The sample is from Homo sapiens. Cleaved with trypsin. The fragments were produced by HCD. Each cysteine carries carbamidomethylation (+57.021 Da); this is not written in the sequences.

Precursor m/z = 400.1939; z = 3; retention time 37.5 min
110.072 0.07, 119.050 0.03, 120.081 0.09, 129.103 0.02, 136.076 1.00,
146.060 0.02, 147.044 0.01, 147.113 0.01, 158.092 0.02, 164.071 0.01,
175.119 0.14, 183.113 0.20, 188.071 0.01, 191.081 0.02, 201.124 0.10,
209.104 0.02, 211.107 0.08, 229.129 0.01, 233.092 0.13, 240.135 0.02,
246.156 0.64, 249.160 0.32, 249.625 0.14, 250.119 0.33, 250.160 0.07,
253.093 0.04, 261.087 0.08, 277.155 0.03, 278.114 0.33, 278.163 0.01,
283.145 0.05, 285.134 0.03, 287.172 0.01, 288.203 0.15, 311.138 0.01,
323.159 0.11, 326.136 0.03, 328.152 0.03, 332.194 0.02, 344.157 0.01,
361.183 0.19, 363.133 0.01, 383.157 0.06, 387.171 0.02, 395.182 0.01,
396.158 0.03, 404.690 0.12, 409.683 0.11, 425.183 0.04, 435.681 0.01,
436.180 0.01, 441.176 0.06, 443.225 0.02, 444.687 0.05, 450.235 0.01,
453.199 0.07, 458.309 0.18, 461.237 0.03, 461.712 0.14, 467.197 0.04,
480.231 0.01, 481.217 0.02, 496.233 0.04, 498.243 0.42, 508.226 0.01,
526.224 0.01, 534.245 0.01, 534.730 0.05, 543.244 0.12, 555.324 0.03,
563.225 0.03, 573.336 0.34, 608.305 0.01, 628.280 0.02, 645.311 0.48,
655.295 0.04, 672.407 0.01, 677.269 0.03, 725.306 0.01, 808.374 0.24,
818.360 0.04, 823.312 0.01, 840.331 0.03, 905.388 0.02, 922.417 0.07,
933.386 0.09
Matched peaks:
ion	m/z
Imm-H	110.072
Imm-F	120.081
Imm-Y	136.076
y1-NH3	158.092
y1	175.119
y2-NH3	229.129
y2	246.156
a2	249.160
y4²⁺	249.625
int(YN-CO)	250.119
int(HD)	253.093
b2	277.155
int(YN)	278.114
int(YF-CO)	283.145
int(FH)	285.134
int(YF)	311.138
y5²⁺	323.159
y3-NH3	344.157
y3	361.183
y6²⁺	404.690
int(NYF)	425.183
int(YNY)	441.176
y7-NH3²⁺	453.199
y7²⁺	461.712
y4-H2O	480.231
y4-NH3	481.217
y4	498.243
y8-NH3²⁺	534.730
y8²⁺	543.244
int(YFHD)	563.225
y5-NH3	628.280
y5	645.311
y6	808.374
y7-NH3	905.388
y7	922.417
Plausible peptides:
- LYNYFHDAR (prob. 99%)
Modified residues: none | Elemental formula: C56H75N15O15 | Calculated mass: 1197.5567 Da | Precursor error: +2.6 ppm | Intensity explained: 69% | Bonds covered: 8 of 8 | Protein match: Aurora kinase C (AURKC, Q9UQB9) | Location: 106-114 | Organism: Homo sapiens | Order not shown by the fragments: none